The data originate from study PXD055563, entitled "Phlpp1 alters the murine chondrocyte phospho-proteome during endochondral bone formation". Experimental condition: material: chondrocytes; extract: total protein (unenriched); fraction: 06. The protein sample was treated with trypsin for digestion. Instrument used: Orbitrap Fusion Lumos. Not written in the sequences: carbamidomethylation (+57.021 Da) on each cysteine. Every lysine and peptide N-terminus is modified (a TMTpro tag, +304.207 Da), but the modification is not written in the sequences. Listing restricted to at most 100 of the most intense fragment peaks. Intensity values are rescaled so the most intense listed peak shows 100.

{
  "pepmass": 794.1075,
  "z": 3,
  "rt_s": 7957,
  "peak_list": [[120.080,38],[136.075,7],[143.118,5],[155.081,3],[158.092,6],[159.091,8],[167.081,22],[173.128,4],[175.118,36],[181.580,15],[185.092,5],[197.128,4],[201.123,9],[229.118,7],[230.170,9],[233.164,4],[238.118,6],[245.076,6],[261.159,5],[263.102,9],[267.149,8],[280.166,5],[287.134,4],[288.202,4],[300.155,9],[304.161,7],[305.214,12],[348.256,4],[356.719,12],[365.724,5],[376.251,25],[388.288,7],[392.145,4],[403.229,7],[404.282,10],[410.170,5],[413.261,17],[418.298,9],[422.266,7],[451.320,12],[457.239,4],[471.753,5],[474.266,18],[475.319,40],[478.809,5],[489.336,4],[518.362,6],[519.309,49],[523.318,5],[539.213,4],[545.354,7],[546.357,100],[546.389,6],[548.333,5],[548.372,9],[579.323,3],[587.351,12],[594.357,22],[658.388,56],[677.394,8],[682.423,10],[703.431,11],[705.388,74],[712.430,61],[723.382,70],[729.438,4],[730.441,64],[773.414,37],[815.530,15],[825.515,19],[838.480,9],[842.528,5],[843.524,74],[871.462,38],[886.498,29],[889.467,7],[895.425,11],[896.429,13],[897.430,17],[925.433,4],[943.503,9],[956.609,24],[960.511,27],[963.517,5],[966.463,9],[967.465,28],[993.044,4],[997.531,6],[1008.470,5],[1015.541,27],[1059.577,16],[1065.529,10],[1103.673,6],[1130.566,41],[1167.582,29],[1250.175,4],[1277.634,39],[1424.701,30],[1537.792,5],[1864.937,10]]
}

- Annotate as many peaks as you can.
  * 120.080 = immonium F
* 158.092 = y1-17
* 167.081 = int PS-18
* 173.128 = int SI-28
* 175.118 = y1
* 185.092 = int PS
* 201.123 = int SI
* 229.118 = int LD
* 233.164 = int IF-28
* 245.076 = int DE
* 261.159 = int IF
* 263.102 = int FD
* 287.134 = y2-17
* 300.155 = int LDA
* 304.161 = y2
* 305.214 = cleaved tag
* 348.256 = a1
* 376.251 = b1
* 392.145 = int FDE
* 403.229 = y3
* 410.170 = int FFD
* 457.239 = y4-17
* 474.266 = y4
* 475.319 = b2
* 518.362 = a3
* 539.213 = int FFDE
* 546.357 = b3
* 587.351 = y5
* 658.388 = y6
* 712.430 = b5-18
* 730.441 = b5
* 773.414 = y7
* 815.530 = a6
* 825.515 = b6-18
* 843.524 = b6
* 886.498 = y8
* 956.609 = b7
* 997.531 = y9-18
* 1015.541 = y9
* 1103.673 = b8
* 1130.566 = y10
* 1277.634 = y11
* 1424.701 = y12
* 1537.792 = y13

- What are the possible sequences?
  AVAPSIIFFDELDALAVER
Assignment confidence: very strong
Alternatives: nothing close